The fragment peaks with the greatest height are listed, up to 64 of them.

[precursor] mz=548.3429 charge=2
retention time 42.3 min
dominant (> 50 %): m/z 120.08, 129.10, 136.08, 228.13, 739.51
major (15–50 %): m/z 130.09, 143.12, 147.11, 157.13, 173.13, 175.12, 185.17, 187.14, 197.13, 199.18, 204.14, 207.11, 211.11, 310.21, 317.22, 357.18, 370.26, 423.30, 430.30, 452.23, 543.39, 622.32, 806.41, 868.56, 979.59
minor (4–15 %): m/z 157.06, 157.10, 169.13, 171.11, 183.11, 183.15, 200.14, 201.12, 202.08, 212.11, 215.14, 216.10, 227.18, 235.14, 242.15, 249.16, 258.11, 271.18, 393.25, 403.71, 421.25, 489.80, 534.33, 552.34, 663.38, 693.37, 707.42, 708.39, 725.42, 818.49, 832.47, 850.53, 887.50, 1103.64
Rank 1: VQEPVLLLGK
Conf.: 99%
Theoretical neutral mass: 1094.6699 Da; Mass error: +1.2 ppm; Matched intensity: 43%; Bonds covered: 7 of 9; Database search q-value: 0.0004; Order not fixed by the main ion series: V1-Q2, P4-V5
Fragment annotation: 228.13 [b2], 739.51 [y7], 129.10 [y1-H2O], 868.56 [y8], 211.11 [b2-NH3], 147.11 [y1], 317.22 [y3], 130.09 [y1-NH3], 370.26 [y7²⁺], 430.30 [y4], 204.14 [y2], 310.21 [PVL internal], 423.30 [PVLL internal], 979.59 [y9-NH3], 357.18 [b3], 543.39 [y5], 200.14 [a2], 489.80 [y9-H2O²⁺], 850.53 [y8-H2O]

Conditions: Sample conditions: organism: Turritopsis sp; material: early stolon; treatment: mechanical injury. Enzyme: trypsin. Fragment spectra were generated by HCD and measured on LTQ Orbitrap.